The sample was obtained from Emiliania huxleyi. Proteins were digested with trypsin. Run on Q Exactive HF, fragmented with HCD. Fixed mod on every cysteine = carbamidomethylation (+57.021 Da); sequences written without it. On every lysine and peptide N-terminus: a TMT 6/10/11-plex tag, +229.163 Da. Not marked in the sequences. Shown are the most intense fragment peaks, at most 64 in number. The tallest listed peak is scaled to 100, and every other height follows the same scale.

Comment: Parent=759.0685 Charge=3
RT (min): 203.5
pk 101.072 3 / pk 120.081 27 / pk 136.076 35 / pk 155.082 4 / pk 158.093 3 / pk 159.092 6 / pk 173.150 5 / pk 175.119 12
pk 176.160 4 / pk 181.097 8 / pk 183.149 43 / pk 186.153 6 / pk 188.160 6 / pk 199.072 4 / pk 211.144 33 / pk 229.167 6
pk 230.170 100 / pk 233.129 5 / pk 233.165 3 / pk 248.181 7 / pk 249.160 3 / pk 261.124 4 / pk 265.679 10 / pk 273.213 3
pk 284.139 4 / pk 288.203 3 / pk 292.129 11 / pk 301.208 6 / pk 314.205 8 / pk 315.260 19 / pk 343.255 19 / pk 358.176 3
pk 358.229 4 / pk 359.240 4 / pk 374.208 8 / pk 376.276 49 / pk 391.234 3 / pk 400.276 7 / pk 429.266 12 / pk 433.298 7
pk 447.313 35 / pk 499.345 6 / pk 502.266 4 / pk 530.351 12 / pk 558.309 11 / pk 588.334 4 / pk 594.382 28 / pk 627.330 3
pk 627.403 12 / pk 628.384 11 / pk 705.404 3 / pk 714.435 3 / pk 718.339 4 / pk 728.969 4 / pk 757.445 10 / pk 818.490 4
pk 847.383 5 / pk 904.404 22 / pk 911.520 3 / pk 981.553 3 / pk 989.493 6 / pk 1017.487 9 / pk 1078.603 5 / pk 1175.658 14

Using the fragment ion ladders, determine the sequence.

Charge 3+ and m/z 759.0685 put the neutral mass of the precursor at 2274.184 Da.

y series, C-terminal end first, starting from the mass of water plus a proton (19.018):
y1 376.276: +357.258 = K(+229.16)
y2 447.313: +71.037 = A
y3 594.382: +147.069 = F
y4 757.445: +163.063 = Y
Step from the final y ion to the whole peptide (MH+): 1517.75 = residues left unassigned

b ions read from the N-terminal end; the starting point is a proton (1.007):
b1 301.208: +300.201 = A with the terminal +229.16
b2 358.229: +57.021 = G
b3 429.266: +71.037 = A
b4 558.309: +129.043 = E
b5 718.339: +160.030 = C(+57.02)
b6 847.383: +129.044 = E
b7 904.404: +57.021 = G
b8 1017.487: +113.083 = L/I

Across the two ladders, b 1017.487 to the complement of y 757.445: 501.27 = residues left unassigned

The steps fix AGAECEGL(501.27 Da)YFAK, where a mass stands for residues that they leave open. I and L are not distinguished.

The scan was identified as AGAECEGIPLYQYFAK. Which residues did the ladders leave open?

501.27 Da is PLYQ, whose residues add up to 501.259.
Whole peptide: calculated 2274.176 Da, measured 2274.184.

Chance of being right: 99%
Marked peaks: {"y1": 376.276, "y2": 447.313, "y3": 594.382, "y4": 757.445, "b1": 301.208, "b2": 358.229, "b3": 429.266, "b4": 558.309, "b5": 718.339, "b6": 847.383, "b7": 904.404, "b8": 1017.487, "a1": 273.213, "a8": 989.493, "int. PLY": 374.208, "int. PLYQ": 502.266, "imm. Q": 101.072, "imm. F": 120.081, "imm. Y": 136.076, "whole tag": 230.170}